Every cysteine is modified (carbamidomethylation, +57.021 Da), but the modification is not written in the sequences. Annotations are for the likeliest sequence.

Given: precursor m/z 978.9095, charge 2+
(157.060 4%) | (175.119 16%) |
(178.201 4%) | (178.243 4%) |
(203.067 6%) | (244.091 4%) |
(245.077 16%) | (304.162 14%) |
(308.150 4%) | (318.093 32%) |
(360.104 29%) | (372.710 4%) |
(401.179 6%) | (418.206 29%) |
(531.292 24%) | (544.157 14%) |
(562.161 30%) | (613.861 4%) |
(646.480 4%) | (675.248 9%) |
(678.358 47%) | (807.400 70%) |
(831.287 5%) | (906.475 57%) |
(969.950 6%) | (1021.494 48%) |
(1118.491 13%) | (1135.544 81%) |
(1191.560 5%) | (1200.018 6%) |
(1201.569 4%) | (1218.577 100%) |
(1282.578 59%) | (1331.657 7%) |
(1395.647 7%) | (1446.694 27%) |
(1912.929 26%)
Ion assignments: y1 +R 175.119; y2 +E 304.162; y3 +N 418.206; y4 +L 531.292; y5 +F 678.358; y6 +E 807.400; y7 +V 906.475; y8 +D 1021.494; y9 +N 1135.544; y10 +M(ox) 1282.578; y11 +I 1395.647; b2 +SD 203.067; b3 +D 318.093; b5 +ED 562.161; b6 +I 675.248; y3-NH3 401.179; y10-CH4SO 1218.577; y11-CH4SO 1331.657; y12-CH4SO 1446.694; b5-H2O 544.157; internal NE 244.091; internal DE 245.077; internal DDE 360.104
Ranking:
#1 SDDEDIM(ox)NDVEFLNER	99%
Mods: oxidation on M7 | Elemental formula: C79H121N21O35S | Theoretical neutral mass: 1955.8055 Da | Bonds covered: 13 of 15 | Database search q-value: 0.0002 | From protein: V-type proton ATPase subunit H isoform X1 (LOC113492751, A0A7E5VD25) | Position in protein: 381-396 | Organism: Trichoplusia ni | Order not shown by the fragments: S1-D2, E4-D5

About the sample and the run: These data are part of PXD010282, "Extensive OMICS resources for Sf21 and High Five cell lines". Species in the dataset: Spodoptera frugiperda and Trichoplusia ni. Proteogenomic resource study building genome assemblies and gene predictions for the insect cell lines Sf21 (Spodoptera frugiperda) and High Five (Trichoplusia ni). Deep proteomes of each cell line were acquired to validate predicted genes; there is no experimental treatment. Cleaved with trypsin. Multiply charged fragments may be listed at their singly charged m/z, since the data were charge-deconvoluted.